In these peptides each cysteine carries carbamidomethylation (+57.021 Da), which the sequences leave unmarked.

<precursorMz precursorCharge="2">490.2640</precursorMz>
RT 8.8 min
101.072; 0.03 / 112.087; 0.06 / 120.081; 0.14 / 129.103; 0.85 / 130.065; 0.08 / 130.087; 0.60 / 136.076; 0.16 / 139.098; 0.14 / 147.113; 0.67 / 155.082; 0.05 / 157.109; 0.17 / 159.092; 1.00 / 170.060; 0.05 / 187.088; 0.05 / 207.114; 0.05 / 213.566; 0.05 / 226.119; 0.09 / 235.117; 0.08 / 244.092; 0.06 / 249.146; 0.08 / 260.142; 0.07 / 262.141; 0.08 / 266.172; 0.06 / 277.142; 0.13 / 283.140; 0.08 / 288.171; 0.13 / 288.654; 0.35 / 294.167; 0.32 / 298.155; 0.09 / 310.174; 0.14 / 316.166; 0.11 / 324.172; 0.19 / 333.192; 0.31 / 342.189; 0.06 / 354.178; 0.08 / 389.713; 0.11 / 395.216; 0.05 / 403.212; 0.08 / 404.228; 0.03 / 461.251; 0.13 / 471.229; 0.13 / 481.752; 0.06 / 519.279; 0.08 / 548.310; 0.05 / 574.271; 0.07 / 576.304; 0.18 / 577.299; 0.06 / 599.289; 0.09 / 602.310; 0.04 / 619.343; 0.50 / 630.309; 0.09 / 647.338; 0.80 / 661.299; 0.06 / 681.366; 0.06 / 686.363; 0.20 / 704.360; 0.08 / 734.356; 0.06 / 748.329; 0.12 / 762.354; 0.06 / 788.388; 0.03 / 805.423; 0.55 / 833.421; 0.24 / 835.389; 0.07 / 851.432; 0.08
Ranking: {"RHPQGAWK": "99%"}
Monoisotopic mass: 978.5148 Da
Mass error: -1.4 ppm
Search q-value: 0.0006
Protein's organism: Homo sapiens
Measured neutral mass: 978.513 Da
Order not shown by the fragments: R1-H2, P3-Q4
Peak identities: {"imm Q": 101.072, "imm R-NH3": 112.087, "y_1-H2O": 129.103, "y_1-NH3": 130.087, "y_1": 147.113, "imm W": 159.092, "internal PQ": 226.119, "internal HP": 235.117, "b_4++": 260.142, "a_2": 266.172, "b_2-NH3": 277.142, "internal PQG": 283.140, "b_5++": 288.654, "b_2": 294.167, "y_2-NH3": 316.166, "b_6++": 324.172, "y_2": 333.192, "internal PQGA": 354.178, "y_3": 404.228, "y_4": 461.251, "precursor-NH3++": 481.752, "b_4": 519.279, "b_5": 576.304, "a_6": 619.343, "b_6-NH3": 630.309, "b_6": 647.338, "y_6": 686.363, "a_7": 805.423, "b_7": 833.421}

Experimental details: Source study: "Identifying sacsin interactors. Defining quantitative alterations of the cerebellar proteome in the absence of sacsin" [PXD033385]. Species listed for the study: Homo sapiens and Mus musculus. Conditions of this sample: strain: SH-SY5Y; material: SH-SY5Y cells differentiated into neurons; genotype: SACS knockout; treatment: anti-sacsin immunoprecipitation; extract: sacsin immunoprecipitation eluate; method: Q Exactive HF. The enzyme used for digestion was trypsin. Spectra were acquired by HCD fragmentation.